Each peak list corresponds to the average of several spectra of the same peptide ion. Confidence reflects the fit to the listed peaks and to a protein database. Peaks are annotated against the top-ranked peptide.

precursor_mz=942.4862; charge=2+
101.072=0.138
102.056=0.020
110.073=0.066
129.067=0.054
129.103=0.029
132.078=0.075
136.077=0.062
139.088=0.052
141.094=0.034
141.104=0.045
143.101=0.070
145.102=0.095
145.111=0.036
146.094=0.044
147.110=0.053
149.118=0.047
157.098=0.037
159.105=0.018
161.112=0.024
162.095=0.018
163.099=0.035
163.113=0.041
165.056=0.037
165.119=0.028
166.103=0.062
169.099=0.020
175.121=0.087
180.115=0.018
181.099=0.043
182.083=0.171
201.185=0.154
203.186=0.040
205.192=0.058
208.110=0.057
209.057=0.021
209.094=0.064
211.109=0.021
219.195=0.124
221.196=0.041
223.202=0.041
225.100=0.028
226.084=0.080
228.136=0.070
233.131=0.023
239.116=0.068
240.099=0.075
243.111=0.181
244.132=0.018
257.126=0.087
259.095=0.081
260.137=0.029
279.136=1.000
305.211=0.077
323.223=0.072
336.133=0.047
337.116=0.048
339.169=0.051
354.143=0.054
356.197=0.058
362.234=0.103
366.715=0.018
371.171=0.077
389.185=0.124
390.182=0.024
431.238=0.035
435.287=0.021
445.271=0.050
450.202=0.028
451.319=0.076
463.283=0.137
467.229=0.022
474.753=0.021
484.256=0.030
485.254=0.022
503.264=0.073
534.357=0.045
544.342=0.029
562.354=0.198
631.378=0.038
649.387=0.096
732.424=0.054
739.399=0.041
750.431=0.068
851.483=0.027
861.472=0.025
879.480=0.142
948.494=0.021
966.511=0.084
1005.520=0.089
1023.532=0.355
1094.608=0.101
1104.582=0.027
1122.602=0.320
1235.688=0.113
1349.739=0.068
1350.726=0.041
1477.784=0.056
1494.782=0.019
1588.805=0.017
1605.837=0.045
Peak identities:
mz,ion
182.083,y1 +Y
279.136,y2 +P
1005.520,y9
362.234,b1 +(+304.21)-G
463.283,b2 +T
562.354,b3 +V
649.387,b4 +S
750.431,b5 +T
879.480,b6 +E
966.511,b7 +S
1023.532,b8 +G
1122.602,b9 +V
1235.688,b10 +L
1349.739,b11 +N
1477.784,b12 +Q
1605.837,b13 +Q
389.185,y3-18
445.271,b2-18
544.342,b3-18
631.378,b4-18
732.424,b5-18
948.494,b7-18
1104.582,b9-18
1588.805,b13-17
435.287,a2
534.357,a3
851.483,a6
1094.608,a9
129.103,GV-28 internal
157.098,GV internal
228.136,LN internal
243.111,NQ internal
244.132,SGV internal
257.126,QQ internal
356.197,LNQ internal
371.171,NQQ internal
484.256,LNQQ internal
101.072,imm(Q)
102.056,imm(E)
136.077,imm(Y)
305.211,whole tag
390.182,y3-18 13C
1350.726,b11 13C
Top hit: (+304.21)-GTVSTESGVLNQQPY - near certain, 99%
PTMs: an iTRAQ 8-plex tag on the N-terminus
Formula: C74[13C]7H130N21[15N]O29
Share of listed intensity explained: 62%
Bond coverage: 14 of 14
Source protein: Peroxiredoxin OsmC (osmC, P0C0L2)
Protein positions: 20-34
Taxon: Escherichia coli

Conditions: The origin of the sample is Escherichia coli. MS/MS fragmentation: HCD.